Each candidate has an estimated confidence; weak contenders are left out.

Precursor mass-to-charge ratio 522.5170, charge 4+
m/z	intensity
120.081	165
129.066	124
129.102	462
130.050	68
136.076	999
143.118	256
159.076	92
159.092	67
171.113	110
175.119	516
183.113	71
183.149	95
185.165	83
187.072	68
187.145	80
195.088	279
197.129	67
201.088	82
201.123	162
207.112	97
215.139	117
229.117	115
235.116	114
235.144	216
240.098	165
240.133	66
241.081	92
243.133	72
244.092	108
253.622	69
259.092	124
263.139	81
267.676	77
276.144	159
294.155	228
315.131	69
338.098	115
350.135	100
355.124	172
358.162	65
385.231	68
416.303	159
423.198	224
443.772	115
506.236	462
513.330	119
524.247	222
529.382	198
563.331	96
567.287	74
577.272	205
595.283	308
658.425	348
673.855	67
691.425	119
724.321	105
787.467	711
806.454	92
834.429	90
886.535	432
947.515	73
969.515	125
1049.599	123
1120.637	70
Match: HGVETAEQDAYVEEIIKR - 99%
Mods: none
Molecular formula: C90H143N25O32
Theoretical neutral mass: 2086.0331 Da
Precursor mass error: +2.8 ppm
Intensity explained: 69%
Bond coverage: 13 of 17
Observed mass: 2086.039 Da
Order not shown by the fragments: H1-G2, Q8-D9, I15-K17
Labelled peaks:
- 175.119: y1
- 529.382: y4
- 658.425: y5
- 787.467: y6
- 886.535: y7
- 443.772: y7++
- 1049.599: y8
- 1120.637: y9
- 195.088: b2
- 294.155: b3
- 423.198: b4
- 524.247: b5
- 595.283: b6
- 724.321: b7
- 385.231: y6-H2O++
- 673.855: y11-NH3++
- 276.144: b3-H2O
- 506.236: b5-H2O
- 253.622: b5-H2O++
- 577.272: b6-H2O
- 567.287: a6
- 159.076: int(DA-CO)
- 187.072: int(DA)
- 201.088: int(AE)
- 201.123: int(VE-CO)
- 215.139: int(EI-CO)
- 229.117: int(VE)
- 235.144: int(YV-CO)
- 241.081: int(EE-H2O)
- 243.133: int(EI)
- 244.092: int(QD)
- 259.092: int(EE)
- 263.139: int(YV)
- 315.131: int(QDA)
- 350.135: int(DAY)
- 358.162: int(VEE)
- 136.076: imm Y

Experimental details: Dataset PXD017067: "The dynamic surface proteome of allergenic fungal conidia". Experimental condition: organism: Alternaria alternata; material: resting conidia. The proteins were cleaved with trypsin. Measured on Q Exactive.